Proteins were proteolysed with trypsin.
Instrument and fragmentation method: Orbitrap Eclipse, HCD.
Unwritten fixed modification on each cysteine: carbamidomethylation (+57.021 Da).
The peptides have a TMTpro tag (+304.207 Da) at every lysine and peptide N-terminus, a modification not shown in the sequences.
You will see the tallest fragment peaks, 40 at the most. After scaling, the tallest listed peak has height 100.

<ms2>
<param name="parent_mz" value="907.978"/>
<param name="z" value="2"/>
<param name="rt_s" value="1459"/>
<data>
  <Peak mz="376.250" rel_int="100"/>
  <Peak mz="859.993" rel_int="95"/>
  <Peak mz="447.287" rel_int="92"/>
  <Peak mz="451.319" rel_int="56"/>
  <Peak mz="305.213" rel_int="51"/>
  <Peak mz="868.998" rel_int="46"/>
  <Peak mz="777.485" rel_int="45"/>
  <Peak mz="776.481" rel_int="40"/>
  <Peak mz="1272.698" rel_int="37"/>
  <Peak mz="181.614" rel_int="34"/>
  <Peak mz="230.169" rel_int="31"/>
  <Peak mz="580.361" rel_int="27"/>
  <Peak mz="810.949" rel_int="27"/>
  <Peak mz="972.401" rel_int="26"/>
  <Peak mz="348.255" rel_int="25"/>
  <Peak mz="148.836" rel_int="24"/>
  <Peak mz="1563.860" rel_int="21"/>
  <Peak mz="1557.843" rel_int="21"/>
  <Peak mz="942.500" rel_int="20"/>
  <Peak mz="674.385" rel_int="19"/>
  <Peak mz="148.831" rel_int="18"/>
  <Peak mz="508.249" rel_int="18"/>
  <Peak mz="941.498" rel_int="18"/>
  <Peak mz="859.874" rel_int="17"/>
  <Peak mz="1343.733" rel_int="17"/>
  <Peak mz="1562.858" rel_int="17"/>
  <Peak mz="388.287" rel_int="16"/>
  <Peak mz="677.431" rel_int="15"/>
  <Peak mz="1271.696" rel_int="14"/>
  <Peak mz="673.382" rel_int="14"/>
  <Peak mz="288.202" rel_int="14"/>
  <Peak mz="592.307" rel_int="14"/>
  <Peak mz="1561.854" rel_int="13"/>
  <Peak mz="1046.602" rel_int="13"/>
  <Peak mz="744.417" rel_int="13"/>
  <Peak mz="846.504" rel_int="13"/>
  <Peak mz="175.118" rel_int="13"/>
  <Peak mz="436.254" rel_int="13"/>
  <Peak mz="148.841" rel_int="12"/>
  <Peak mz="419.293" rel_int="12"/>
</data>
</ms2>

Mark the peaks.
| m/z | ion |
|---|---|
| 451.319 | y1 +K |
| 580.361 | y2 +E |
| 776.481 | y4 +PV |
| 376.250 | b1 +A |
| 447.287 | b2 +A |
| 673.382 | b4 +PE |
| 744.417 | b5 +A |
| 941.498 | b8-H3PO4 |
| 348.255 | a1 |
| 419.293 | a2 |
| 305.213 | tag ion |
| 942.500 | b8-H3PO4 isotope |

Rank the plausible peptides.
{"AAPEAGAS(+79.97)PVEK": "99%"}

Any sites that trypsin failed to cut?
None were missed.

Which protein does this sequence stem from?
Myristoylated alanine-rich C-kinase substrate (MARCKS, P29966), residues 94 to 105.

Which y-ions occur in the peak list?
y1, y2 and y4.